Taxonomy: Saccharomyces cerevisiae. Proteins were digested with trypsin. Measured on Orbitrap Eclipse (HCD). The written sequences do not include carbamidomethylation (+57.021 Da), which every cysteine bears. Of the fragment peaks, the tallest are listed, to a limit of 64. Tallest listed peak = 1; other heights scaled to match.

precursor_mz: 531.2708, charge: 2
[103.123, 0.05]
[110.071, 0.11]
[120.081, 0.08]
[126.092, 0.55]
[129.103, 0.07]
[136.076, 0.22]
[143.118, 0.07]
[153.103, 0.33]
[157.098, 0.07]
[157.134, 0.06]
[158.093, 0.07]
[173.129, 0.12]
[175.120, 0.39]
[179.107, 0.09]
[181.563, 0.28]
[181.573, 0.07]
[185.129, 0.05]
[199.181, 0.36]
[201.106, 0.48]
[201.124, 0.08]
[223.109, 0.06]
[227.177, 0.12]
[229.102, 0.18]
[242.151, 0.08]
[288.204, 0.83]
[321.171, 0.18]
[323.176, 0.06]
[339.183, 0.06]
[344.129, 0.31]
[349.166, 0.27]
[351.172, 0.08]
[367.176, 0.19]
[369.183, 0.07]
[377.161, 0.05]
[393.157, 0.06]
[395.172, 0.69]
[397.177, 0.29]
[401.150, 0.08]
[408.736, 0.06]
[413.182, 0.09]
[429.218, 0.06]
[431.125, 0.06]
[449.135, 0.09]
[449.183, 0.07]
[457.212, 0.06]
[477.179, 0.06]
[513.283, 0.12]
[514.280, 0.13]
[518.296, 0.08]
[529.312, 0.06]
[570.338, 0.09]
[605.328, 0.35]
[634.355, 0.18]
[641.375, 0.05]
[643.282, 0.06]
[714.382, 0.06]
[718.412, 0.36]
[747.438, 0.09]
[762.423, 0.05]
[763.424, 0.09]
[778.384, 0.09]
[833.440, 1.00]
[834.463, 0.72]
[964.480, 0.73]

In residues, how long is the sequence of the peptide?
Length: 9 residues.

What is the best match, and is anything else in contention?
PMDLSTIER 99%

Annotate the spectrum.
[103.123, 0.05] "unassigned"
[110.071, 0.11] "unassigned"
[120.081, 0.08] "unassigned"
[126.092, 0.55] "unassigned"
[129.103, 0.07] "unassigned"
[136.076, 0.22] "unassigned"
[143.118, 0.07] "unassigned"
[153.103, 0.33] "unassigned"
[157.098, 0.07] "unassigned"
[157.134, 0.06] "unassigned"
[158.093, 0.07] "y_1-NH3+"
[173.129, 0.12] "unassigned"
[175.120, 0.39] "y_1+"
[179.107, 0.09] "unassigned"
[181.563, 0.28] "unassigned"
[181.573, 0.07] "unassigned"
[185.129, 0.05] "unassigned"
[199.181, 0.36] "unassigned"
[201.106, 0.48] "a_2+"
[201.124, 0.08] "unassigned"
[223.109, 0.06] "unassigned"
[227.177, 0.12] "unassigned"
[229.102, 0.18] "b_2+"
[242.151, 0.08] "unassigned"
[288.204, 0.83] "unassigned"
[321.171, 0.18] "unassigned"
[323.176, 0.06] "unassigned"
[339.183, 0.06] "unassigned"
[344.129, 0.31] "b_3+"
[349.166, 0.27] "unassigned"
[351.172, 0.08] "unassigned"
[367.176, 0.19] "unassigned"
[369.183, 0.07] "unassigned"
[377.161, 0.05] "unassigned"
[393.157, 0.06] "unassigned"
[395.172, 0.69] "unassigned"
[397.177, 0.29] "unassigned"
[401.150, 0.08] "unassigned"
[408.736, 0.06] "unassigned"
[413.182, 0.09] "unassigned"
[429.218, 0.06] "a_4+"
[431.125, 0.06] "unassigned"
[449.135, 0.09] "unassigned"
[449.183, 0.07] "unassigned"
[457.212, 0.06] "b_4+"
[477.179, 0.06] "unassigned"
[513.283, 0.12] "unassigned"
[514.280, 0.13] "unassigned"
[518.296, 0.08] "y_4+"
[529.312, 0.06] "unassigned"
[570.338, 0.09] "unassigned"
[605.328, 0.35] "y_5+"
[634.355, 0.18] "unassigned"
[641.375, 0.05] "unassigned"
[643.282, 0.06] "unassigned"
[714.382, 0.06] "unassigned"
[718.412, 0.36] "y_6+"
[747.438, 0.09] "unassigned"
[762.423, 0.05] "unassigned"
[763.424, 0.09] "unassigned"
[778.384, 0.09] "unassigned"
[833.440, 1.00] "y_7+"
[834.463, 0.72] "unassigned"
[964.480, 0.73] "y_8+"

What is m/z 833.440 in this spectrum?
m/z 833.440 corresponds to y_7+, i.e. the last 7 residues (DLSTIER), charge 1+.

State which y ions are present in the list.
y1, y4, y5, y6, y7 and y8.